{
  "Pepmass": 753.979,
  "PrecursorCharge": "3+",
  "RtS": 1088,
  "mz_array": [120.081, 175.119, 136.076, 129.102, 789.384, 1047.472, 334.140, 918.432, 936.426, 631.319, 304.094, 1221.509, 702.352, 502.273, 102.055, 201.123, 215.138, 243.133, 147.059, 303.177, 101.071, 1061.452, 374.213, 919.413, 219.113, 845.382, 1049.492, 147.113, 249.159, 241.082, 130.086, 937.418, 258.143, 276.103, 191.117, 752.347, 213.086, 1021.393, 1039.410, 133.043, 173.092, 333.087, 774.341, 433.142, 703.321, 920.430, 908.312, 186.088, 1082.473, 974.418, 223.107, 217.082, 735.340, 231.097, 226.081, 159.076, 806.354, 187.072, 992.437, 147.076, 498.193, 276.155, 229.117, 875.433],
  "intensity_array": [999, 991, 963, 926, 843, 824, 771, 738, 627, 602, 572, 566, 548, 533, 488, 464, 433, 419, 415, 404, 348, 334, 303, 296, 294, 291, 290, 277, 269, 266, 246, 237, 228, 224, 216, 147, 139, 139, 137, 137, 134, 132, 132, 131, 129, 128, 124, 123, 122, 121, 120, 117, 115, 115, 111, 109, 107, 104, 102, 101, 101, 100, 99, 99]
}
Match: (carb)-YSC(cam)GDQNTLMEESAEQAQR
Confidence in the match: high
Mods: carbamylation on the N-terminus and carbamidomethylation on C3; Molecular formula: C88H138N28O38S2; Calculated mass: 2258.9168 Da; Cleavages seen: 9 of 18; From protein: Dynamin-1 (DNM1, Q05193); Location: 706-724; Neutral mass: 2258.915 Da; Order not fixed by the main ion series: Y1-M10
Peak labels:
175.12	y1 +R
303.18	y2 +Q
374.21	y3 +A
502.27	y4 +Q
631.32	y5 +E
702.35	y6 +A
789.38	y7 +S
918.43	y8 +E
1047.47	y9 +E
333.09	C(cam)GD internal
101.07	imm Q
102.06	imm E
133.04	imm C(cam)
136.08	imm Y

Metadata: Source species: Homo sapiens. Experimental condition: run type: fraction series; material: post-mortem brain tissue; clinical group: dementia; fraction: ERLIC fraction 13. The fragments were produced by HCD.